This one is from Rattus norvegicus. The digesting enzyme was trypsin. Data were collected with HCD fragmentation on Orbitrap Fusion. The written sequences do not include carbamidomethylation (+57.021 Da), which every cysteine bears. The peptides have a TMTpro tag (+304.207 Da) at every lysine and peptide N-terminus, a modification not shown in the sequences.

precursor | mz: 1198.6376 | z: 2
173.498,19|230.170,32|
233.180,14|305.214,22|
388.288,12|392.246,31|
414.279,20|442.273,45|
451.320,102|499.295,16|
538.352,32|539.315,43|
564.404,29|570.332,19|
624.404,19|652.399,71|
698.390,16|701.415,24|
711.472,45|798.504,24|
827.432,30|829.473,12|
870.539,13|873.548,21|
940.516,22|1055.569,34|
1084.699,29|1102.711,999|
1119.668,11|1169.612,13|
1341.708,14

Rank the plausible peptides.
1) HGAGAEISTVNPEQYSK [0.99]

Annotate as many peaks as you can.
305.214: cleaved tag; 414.279: a1; 442.273: b1; 451.320: y1; 499.295: b2; 538.352: y2; 570.332: b3; 698.390: b5; 701.415: y3; 827.432: b6; 829.473: y4; 940.516: b7; 1055.569: y6; 1169.612: y7; 1341.708: b11

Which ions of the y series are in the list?
y1, y2, y3, y4, y6 and y7.

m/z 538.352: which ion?
The annotation at m/z 538.352 is y2, which stands for the last 2 residues (SK), charge 1+.

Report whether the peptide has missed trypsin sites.
Missed cleavages: none.